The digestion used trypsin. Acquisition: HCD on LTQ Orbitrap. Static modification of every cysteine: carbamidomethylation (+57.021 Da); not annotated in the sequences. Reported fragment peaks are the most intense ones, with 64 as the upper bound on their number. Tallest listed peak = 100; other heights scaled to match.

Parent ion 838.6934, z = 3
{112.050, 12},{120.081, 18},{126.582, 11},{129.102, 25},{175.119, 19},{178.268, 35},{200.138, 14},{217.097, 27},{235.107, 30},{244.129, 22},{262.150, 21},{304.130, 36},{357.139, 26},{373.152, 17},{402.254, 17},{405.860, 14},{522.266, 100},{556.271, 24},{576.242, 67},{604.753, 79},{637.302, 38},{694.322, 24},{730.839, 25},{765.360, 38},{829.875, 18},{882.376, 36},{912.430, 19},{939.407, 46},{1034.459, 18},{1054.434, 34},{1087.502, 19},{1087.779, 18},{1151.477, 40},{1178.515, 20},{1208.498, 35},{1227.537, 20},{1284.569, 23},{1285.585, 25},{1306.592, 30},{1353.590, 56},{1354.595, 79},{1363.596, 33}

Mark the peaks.
120.081: imm F; 175.119: y1; 200.138: b2; 262.150: y2; 357.139: internal PGSD; 522.266: y4; 556.271: b6; 576.242: y11++; 604.753: y12++; 694.322: y6; 882.376: y8; 939.407: y9; 1034.459: b10; 1054.434: y10; 1151.477: y11; 1178.515: b12; 1208.498: y12; 1363.596: b14

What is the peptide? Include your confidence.
#1 KAPGSDPFM[Oxidation]SSGQGPN[Deamidated]GGMGDPYSR, very likely
#2 KAPGSDP[Oxidation]FMSSGQGPN[Deamidated]GGMGDPYSR, long shot

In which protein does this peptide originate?
AT-rich interactive domain-containing protein 1A (ARID1A, O14497), residues 1238 to 1262.

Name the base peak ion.
The signal at m/z 522.266 corresponds to y4, namely the last 4 residues (PYSR), charge 1+.

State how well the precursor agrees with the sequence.
The calculated m/z equals 838.6935; accordingly, the error equals -0.1 ppm.

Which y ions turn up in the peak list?
y1, y2, y4, y6, y8, y9, y10, y11 and y12.